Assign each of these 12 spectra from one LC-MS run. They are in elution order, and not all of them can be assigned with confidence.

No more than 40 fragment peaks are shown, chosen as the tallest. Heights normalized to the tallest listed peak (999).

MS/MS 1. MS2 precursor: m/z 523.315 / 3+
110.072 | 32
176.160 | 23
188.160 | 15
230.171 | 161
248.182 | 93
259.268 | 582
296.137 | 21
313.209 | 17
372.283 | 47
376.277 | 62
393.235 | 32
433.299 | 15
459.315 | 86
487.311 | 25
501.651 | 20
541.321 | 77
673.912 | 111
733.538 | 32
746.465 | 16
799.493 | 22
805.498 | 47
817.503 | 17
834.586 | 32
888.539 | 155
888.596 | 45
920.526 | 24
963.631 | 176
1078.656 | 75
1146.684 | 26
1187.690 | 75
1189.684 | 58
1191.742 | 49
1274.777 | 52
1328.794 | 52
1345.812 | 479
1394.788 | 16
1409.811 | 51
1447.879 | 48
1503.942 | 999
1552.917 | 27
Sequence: (tmt)-M(ox)IN(deam)ETK(tmt)K(tmt) (very likely, 90%)
Calculated mass: 1566.9260 Da | Matched intensity: 17% | Bond coverage: 6 of 6 | Source protein: Aspartate-semialdehyde dehydrogenase (asd, Q04797)
Interpreted peaks:
230.171: whole tag
376.277: y1
541.321: b3-CH4SO
733.538: y2
834.586: y3
963.631: y4
1078.656: y5
1191.742: y6

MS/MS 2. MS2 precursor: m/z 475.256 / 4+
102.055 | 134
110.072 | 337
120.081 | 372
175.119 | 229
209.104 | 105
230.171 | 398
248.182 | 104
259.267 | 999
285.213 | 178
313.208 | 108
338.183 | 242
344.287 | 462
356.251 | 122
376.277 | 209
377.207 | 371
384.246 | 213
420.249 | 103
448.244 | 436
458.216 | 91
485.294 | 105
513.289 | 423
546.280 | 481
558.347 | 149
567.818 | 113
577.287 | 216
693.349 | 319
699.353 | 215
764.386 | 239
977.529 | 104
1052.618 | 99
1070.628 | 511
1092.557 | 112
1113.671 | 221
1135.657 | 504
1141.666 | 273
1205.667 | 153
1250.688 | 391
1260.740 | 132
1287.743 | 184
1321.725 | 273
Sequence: (tmt)-SEEAEK(tmt)AFLEER as its M+2 isotope (very likely, 90%)
Calculated mass: 1895.0042 Da | Matched intensity: 23% | Bond coverage: 6 of 11 | Source protein: Putative cytochrome P450 YjiB (yjiB, O34374)
Interpreted peaks:
102.055: E immonium
120.081: F immonium
175.119: y1
546.280: y4
693.349: y5
764.386: y6
1250.688: y8
1321.725: y9

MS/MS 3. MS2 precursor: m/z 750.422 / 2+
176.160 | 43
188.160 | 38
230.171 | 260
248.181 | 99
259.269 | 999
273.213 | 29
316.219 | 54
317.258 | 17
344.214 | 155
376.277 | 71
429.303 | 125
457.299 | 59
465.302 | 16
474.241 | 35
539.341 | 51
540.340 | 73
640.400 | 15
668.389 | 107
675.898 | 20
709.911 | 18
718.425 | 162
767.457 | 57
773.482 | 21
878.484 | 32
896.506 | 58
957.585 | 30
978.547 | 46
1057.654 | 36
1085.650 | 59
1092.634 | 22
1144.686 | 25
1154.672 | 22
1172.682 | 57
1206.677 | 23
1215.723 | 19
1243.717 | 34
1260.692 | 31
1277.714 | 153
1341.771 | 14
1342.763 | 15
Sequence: (tmt)-NIM(ox)QVEYK(tmt) as its M+1 isotope (near certain, 98%)
Calculated mass: 1497.8267 Da | Matched intensity: 36% | Bond coverage: 6 of 7 | Source protein: Carboxy-terminal processing protease CtpA (ctpA, O34666)
Interpreted peaks:
230.171: whole tag
316.219: a1
344.214: b1
376.277: y1
429.303: a2
457.299: b2
539.341: y2
540.340: b3-CH4SO
668.389: y3
767.457: y4
878.484: y5-NH3
896.506: b6-CH4SO
978.547: y6-CH4SO

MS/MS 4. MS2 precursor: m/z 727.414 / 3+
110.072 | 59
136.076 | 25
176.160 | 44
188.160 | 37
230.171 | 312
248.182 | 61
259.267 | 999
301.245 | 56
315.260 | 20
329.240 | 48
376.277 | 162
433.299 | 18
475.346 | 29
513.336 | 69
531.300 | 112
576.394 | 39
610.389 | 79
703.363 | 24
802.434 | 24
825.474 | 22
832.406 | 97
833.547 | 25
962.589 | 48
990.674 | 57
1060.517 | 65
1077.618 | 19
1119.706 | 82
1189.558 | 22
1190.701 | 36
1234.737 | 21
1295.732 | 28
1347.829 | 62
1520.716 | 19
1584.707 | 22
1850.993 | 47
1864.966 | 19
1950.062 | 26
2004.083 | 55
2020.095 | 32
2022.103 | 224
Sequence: (tmt)-VSDWDLDEGK(tmt)TVK(tmt) as its M+1 isotope (near certain, 99%)
Calculated mass: 2178.2141 Da | Matched intensity: 35% | Bond coverage: 9 of 12 | Source protein: Putative efflux system component YhbJ (yhbJ, O31593)
Interpreted peaks:
230.171: whole tag
301.245: a1
329.240: b1
376.277: y1
475.346: y2
531.300: b3
576.394: y3
832.406: b5
990.674: y5
1060.517: b7
1189.558: b8
1234.737: y7
1347.829: y8
1850.993: y12

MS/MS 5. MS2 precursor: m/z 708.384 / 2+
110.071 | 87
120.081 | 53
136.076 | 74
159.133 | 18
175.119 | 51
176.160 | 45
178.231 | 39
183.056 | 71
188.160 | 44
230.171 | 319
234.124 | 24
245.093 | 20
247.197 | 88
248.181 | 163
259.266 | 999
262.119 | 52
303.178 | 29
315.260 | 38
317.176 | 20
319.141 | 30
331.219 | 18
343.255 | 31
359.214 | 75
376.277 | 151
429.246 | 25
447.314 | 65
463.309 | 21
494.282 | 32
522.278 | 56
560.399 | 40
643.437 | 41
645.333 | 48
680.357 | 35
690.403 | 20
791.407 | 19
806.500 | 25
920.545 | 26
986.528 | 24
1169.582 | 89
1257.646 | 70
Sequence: NFGINYM(ox)LAK(tmt) (likely, 70%)
Interpreted peaks:
120.081: F immonium
136.076: Y immonium
230.171: whole tag
234.124: a2
245.093: b2-NH3
262.119: b2
319.141: b3
376.277: y1
447.314: y2
560.399: y3
643.437: y4-CH4SO
690.403: y4-NH3
806.500: y5-CH4SO
920.545: y6-CH4SO

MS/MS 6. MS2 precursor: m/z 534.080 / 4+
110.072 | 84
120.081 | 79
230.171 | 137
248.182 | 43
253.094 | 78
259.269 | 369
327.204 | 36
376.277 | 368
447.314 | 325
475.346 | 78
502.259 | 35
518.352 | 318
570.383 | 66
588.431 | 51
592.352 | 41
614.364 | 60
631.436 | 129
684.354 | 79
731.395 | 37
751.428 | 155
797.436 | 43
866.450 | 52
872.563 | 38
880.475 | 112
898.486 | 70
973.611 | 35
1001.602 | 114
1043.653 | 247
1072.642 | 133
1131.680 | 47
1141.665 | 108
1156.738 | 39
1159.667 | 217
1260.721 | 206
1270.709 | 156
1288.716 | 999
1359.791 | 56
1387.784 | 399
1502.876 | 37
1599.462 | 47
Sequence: (tmt)-K(tmt)VGEEASEVIIAAK(tmt) as its M+2 isotope (near certain, 99%)
Calculated mass: 2130.2869 Da | Matched intensity: 66% | Bond coverage: 10 of 13 | Source protein: Histidine biosynthesis bifunctional protein HisIE (hisI, O34912)
Interpreted peaks:
230.171: whole tag
376.277: y1
447.314: y2
518.352: y3
631.436: y4
872.563: b4
973.611: a5
1001.602: b5
1072.642: b6
1131.680: a7
1141.665: b7-H2O
1159.667: b7
1260.721: a8
1270.709: b8-H2O
1288.716: b8
1359.791: a9
1387.784: b9

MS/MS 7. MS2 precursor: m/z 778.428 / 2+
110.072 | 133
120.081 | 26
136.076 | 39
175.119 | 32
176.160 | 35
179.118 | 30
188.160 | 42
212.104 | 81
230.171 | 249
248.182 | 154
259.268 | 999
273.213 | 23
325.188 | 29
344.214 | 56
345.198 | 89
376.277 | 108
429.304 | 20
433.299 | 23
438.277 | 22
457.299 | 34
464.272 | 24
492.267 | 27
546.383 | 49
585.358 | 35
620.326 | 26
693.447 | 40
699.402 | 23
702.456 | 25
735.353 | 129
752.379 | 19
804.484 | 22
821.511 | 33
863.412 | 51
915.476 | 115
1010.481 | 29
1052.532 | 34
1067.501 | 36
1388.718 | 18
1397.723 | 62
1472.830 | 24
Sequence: (tmt)-N(deam)FQDQFGLK(tmt) (very likely, 95%)
Calculated mass: 1554.8448 Da | Matched intensity: 31% | Bond coverage: 8 of 8 | Source protein: Spore cortex-lytic enzyme (sleB, P50739)
Interpreted peaks:
120.081: F immonium
230.171: whole tag
345.198: b1
376.277: y1
464.272: a2
492.267: b2
546.383: y3
620.326: b3
693.447: y4
735.353: b4
804.484: y5-NH3
821.511: y5
863.412: b5
1010.481: b6
1067.501: b7

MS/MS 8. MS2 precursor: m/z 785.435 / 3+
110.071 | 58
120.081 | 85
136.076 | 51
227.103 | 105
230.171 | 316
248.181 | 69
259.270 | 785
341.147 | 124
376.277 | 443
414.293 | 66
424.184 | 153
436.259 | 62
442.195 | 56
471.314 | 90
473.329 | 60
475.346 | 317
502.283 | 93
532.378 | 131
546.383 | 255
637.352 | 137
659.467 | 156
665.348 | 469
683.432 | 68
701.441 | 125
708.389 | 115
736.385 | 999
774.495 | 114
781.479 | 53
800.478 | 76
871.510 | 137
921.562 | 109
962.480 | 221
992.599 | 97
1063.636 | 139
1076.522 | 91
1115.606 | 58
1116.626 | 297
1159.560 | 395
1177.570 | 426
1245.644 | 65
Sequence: (tmt)-GASGYAPENTIAAFDLAVK(tmt) as its M+1 isotope (near certain, 99%)
Calculated mass: 2352.2731 Da | Matched intensity: 69% | Bond coverage: 14 of 18 | Source protein: Putative glycerophosphodiester phosphodiesterase YhdW (yhdW, O07592)
Interpreted peaks:
120.081: F immonium
136.076: Y immonium
227.103: int PE
230.171: whole tag
341.147: int PEN
376.277: y1
442.195: int PENT
475.346: y2
502.283: b4
546.383: y3
637.352: a5
659.467: y4
665.348: b5
708.389: a6
736.385: b6
774.495: y5
921.562: y6
962.480: b8
992.599: y7
1063.636: y8
1076.522: b9
1159.560: b10-H2O
1177.570: b10

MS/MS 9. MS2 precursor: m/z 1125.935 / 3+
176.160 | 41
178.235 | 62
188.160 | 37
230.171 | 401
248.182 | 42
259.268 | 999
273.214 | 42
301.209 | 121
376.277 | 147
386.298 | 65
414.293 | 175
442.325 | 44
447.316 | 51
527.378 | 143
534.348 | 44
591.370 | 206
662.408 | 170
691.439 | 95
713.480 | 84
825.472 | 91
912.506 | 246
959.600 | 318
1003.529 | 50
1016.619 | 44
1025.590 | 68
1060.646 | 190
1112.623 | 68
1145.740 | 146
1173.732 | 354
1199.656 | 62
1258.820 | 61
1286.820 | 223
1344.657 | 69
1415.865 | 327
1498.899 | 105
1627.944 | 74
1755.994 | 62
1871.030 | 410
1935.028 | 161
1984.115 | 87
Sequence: (tmt)-GSIK(tmt)DTLIEM(ox)EQDLQSSISYAGGTK(tmt) as its M+1 isotope (very likely, 90%); or (tmt)-GSIK(tmt)DTLIEM(ox)EQDLQ(deam)SSISYAGGTK(tmt) (long shot, 10%)
Calculated mass: 3373.7895 Da | Matched intensity: 65% | Bond coverage: 15 of 24 | Source protein: GMP reductase (guaC, O05269)
Interpreted peaks for the leading candidate:
230.171: whole tag
376.277: y1
534.348: y3
591.370: y4
662.408: y5
825.472: y6
912.506: y7
959.600: b5
1025.590: y8
1060.646: b6
1112.623: y9
1145.740: a7
1173.732: b7
1199.656: y10
1258.820: a8
1286.820: b8
1415.865: b9
1498.899: b10-CH4SO
1627.944: b11-CH4SO
1755.994: b12-CH4SO
1871.030: b13-CH4SO
1935.028: b13
1984.115: b14-CH4SO

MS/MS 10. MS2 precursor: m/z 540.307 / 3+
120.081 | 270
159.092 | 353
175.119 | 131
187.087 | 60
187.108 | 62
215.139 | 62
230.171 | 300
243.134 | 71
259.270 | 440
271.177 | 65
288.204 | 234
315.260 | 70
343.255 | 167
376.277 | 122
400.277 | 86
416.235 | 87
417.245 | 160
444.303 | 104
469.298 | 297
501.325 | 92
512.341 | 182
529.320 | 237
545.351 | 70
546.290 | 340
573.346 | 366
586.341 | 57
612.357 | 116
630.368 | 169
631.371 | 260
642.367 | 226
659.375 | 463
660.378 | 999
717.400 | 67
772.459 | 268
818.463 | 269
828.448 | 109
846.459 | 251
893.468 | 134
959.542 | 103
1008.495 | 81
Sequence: (tmt)-LTESWLLEELR as its M+1 isotope (near certain, 99%)
Calculated mass: 1616.8977 Da | Matched intensity: 65% | Bond coverage: 10 of 10 | Source protein: UPF0702 transmembrane protein YdfS (ydfS, P96697)
Interpreted peaks:
159.092: W immonium
175.119: y1
215.139: int LE-CO
230.171: whole tag
243.134: int LE
271.177: y2-NH3
288.204: y2
315.260: a1
343.255: b1
417.245: y3
444.303: b2
545.351: a3
546.290: y4
573.346: b3
642.367: b4-H2O
659.375: y5
660.378: b4
772.459: y6
818.463: a5
828.448: b5-H2O
846.459: b5
959.542: b6

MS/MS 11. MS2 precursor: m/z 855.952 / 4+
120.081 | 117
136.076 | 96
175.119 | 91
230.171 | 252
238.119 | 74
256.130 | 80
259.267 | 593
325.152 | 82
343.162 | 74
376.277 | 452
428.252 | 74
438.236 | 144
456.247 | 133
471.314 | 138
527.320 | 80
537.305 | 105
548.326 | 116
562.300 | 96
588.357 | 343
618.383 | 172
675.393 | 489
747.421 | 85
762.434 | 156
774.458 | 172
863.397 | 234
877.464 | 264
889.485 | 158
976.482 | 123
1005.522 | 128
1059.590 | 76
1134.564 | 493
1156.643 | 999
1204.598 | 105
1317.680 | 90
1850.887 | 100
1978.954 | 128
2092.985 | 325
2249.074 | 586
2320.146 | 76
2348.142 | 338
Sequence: (tmt)-TVAEMIDAFADARDDQNVGVIVLAGAGDK(tmt) as its M+1 isotope (toss-up, 60%)
Interpreted peaks:
120.081: F immonium
230.171: whole tag
376.277: y1
548.326: y3
747.421: y6
1850.887: b15
1978.954: b16
2092.985: b17
2249.074: b19
2320.146: a20
2348.142: b20

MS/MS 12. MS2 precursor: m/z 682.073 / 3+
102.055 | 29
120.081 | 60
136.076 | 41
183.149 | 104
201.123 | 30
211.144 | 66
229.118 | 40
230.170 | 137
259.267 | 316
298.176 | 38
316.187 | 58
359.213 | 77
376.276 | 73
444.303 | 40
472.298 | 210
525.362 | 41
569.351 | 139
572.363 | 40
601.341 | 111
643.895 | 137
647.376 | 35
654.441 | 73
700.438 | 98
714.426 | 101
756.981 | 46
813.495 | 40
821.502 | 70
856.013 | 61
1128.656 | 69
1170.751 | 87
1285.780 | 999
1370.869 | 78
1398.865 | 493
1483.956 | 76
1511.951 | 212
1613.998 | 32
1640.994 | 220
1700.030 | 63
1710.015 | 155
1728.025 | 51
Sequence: (tmt)-LEEIVK(tmt)DLIESPLS as its M+1 isotope (near certain, 99%)
Calculated mass: 2042.1917 Da | Matched intensity: 72% | Bond coverage: 10 of 13 | Source protein: UDP-N-acetylmuramoyl-tripeptide--D-alanyl-D-alanine ligase (murF, P96613)
Interpreted peaks:
102.055: E immonium
183.149: int PL-CO
201.123: y2-H2O
211.144: int PL
229.118: int DL
230.170: whole tag
298.176: y3-H2O
316.187: y3
444.303: a2
472.298: b2
572.363: int VK(tmt)D
601.341: b3
714.426: b4
813.495: b5
1170.751: b6
1285.780: b7
1370.869: a8
1398.865: b8
1483.956: a9
1511.951: b9
1640.994: b10
1700.030: a11
1710.015: b11-H2O
1728.025: b11

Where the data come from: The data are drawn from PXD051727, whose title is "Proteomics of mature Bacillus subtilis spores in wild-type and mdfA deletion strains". Sample from Bacillus subtilis PY79. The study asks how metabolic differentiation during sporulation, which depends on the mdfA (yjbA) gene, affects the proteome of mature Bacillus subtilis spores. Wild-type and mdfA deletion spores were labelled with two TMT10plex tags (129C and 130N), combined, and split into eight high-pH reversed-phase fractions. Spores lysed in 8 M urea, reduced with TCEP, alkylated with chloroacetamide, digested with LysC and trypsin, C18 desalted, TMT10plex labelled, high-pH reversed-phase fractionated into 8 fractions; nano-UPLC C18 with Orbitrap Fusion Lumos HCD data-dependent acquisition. Sample details: strain: PY79; material: mature spores; extract: high pH reversed-phase peptide fraction; fraction: 4. The digest was prepared with trypsin.